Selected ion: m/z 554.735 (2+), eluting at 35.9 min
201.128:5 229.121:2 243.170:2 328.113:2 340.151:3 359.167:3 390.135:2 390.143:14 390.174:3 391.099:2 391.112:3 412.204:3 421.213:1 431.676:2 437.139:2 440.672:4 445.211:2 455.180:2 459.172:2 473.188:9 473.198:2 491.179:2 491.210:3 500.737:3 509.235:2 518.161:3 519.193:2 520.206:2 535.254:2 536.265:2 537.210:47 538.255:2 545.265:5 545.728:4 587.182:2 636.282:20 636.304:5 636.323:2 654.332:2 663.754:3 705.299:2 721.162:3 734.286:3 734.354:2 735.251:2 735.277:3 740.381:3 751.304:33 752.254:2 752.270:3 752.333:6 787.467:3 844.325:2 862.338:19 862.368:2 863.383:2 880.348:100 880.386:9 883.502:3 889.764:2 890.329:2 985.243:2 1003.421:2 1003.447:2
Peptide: DIEDVFY[Phospho]K
Confidence: 0.99
Alternatives: none
Modified residues: phosphorylation on Y7
Formula: C48H70N9O19P
Calculated mass: 1107.4526 Da
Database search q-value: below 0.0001
Protein: Serine/arginine-rich splicing factor 1 (SRSF1, Q07955)
Taxon: Homo sapiens
Precursor neutral mass: 1107.455 Da
Residues whose order the peaks leave open: D1-I2, Y7-K8
Assignments:
201.128 5 ?
229.121 2 b2
243.170 2 ?
328.113 2 ?
340.151 3 b3-H2O
359.167 3 ?
390.135 2 ?
390.143 14 y2
390.174 3 ?
391.099 2 ?
391.112 3 ?
412.204 3 ?
421.213 1 ?
431.676 2 y6-H2O++
437.139 2 ?
440.672 4 y6++
445.211 2 ?
455.180 2 b4-H2O
459.172 2 ?
473.188 9 b4
473.198 2 ?
491.179 2 ?
491.210 3 int EDVF
500.737 3 ?
509.235 2 ?
518.161 3 ?
519.193 2 ?
520.206 2 ?
535.254 2 ?
536.265 2 ?
537.210 47 y3
538.255 2 ?
545.265 5 ?
545.728 4 parent-H2O++
587.182 2 ?
636.282 20 y4
636.304 5 ?
636.323 2 ?
654.332 2 ?
663.754 3 ?
705.299 2 ?
721.162 3 ?
734.286 3 y5-NH3
734.354 2 ?
735.251 2 ?
735.277 3 ?
740.381 3 ?
751.304 33 y5
752.254 2 ?
752.270 3 ?
752.333 6 ?
787.467 3 ?
844.325 2 ?
862.338 19 y6-H2O
862.368 2 ?
863.383 2 ?
880.348 100 y6
880.386 9 ?
883.502 3 ?
889.764 2 ?
890.329 2 ?
985.243 2 ?
1003.421 2 ?
1003.447 2 ?

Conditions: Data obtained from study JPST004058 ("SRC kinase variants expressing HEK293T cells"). Material from Homo sapiens was analysed. The sample: strain: HEK293T; material: cell lysate; extract: TiO2 phosphopeptide enrichment. Digested with trypsin.